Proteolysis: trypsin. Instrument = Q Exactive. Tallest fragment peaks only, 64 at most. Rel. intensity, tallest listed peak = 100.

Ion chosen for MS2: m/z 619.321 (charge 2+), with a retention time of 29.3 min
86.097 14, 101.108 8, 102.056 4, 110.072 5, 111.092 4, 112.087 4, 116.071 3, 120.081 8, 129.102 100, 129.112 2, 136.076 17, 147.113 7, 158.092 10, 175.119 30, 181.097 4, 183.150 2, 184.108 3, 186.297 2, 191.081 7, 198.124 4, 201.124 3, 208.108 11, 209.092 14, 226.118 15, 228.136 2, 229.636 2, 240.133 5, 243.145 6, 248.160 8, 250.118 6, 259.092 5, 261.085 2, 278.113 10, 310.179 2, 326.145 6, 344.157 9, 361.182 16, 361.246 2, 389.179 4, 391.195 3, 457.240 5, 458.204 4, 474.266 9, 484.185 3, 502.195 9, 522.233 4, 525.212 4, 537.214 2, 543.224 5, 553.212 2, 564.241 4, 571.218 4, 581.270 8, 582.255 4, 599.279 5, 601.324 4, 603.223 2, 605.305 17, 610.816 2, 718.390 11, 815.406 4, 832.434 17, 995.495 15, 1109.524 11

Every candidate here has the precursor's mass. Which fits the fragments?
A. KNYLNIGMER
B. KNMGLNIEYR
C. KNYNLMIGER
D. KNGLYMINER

C
b and y ions that find a matching peak: 6 for A, 4 for B, 8 for C and 4 for D.

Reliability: very high, 99%
Explained peaks: [(86.097, "immonium L/I"), (101.108, "a1"), (102.056, "immonium E"), (112.087, "immonium R-NH3"), (129.112, "immonium R"), (136.076, "immonium Y"), (158.092, "y1-NH3"), (175.119, "y1"), (226.118, "b2-NH3"), (243.145, "b2"), (250.118, "internal-NY-CO"), (278.113, "internal-NY"), (344.157, "y3-NH3"), (361.182, "y3"), (389.179, "b3-NH3"), (391.195, "internal-YNL"), (457.240, "y4-NH3"), (474.266, "y4"), (522.233, "internal-YNLM"), (605.305, "y5"), (718.390, "y6"), (815.406, "y7-NH3"), (832.434, "y7"), (995.495, "y8")]